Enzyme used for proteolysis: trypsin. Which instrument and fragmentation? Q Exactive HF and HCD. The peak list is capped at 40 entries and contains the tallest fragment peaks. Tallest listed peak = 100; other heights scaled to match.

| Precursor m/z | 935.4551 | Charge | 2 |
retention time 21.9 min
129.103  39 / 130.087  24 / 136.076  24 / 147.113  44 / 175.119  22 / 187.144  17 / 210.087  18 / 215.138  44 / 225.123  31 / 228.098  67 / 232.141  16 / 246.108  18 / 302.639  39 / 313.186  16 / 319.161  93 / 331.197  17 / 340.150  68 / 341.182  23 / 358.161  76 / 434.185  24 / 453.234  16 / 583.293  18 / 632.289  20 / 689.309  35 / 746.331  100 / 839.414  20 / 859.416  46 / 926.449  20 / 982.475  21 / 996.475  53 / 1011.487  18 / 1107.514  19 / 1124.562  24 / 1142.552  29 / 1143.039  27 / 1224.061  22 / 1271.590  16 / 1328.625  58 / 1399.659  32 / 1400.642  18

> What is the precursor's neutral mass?
1868.896 Da; that is (m/z − 1.00728) times 2.

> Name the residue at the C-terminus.
Residue: lysine (K).

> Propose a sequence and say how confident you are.
ELDLAGFQHLGGPTDGDK
How sure: almost certain, 99%

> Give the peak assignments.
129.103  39 y1-H2O / 130.087  24 y1-NH3 / 136.076  24 ? / 147.113  44 y1 / 175.119  22 ? / 187.144  17 ? / 210.087  18 ? / 215.138  44 a2 / 225.123  31 b2-H2O / 228.098  67 ? / 232.141  16 ? / 246.108  18 ? / 302.639  39 ? / 313.186  16 ? / 319.161  93 y3 / 331.197  17 ? / 340.150  68 b3-H2O / 341.182  23 ? / 358.161  76 b3 / 434.185  24 y4 / 453.234  16 b4-H2O / 583.293  18 ? / 632.289  20 y6 / 689.309  35 y7 / 746.331  100 y8 / 839.414  20 ? / 859.416  46 y9 / 926.449  20 precursor-H2O²⁺ / 982.475  21 ? / 996.475  53 y10 / 1011.487  18 b9 / 1107.514  19 y11-NH3 / 1124.562  24 b10 / 1142.552  29 ? / 1143.039  27 ? / 1224.061  22 ? / 1271.590  16 y12 / 1328.625  58 y13 / 1399.659  32 y14 / 1400.642  18 ?

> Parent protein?
phosphoglycolate phosphatase (LOC100836828, I1IZ52), residues 174 to 191.

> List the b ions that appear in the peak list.
b3, b9 and b10.

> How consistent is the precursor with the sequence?
The theoretical m/z is 935.4525, which gives an error of +2.8 ppm.

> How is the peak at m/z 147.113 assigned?
The m/z 147.113 peak is y1, meaning the last residue (K), charge 1+.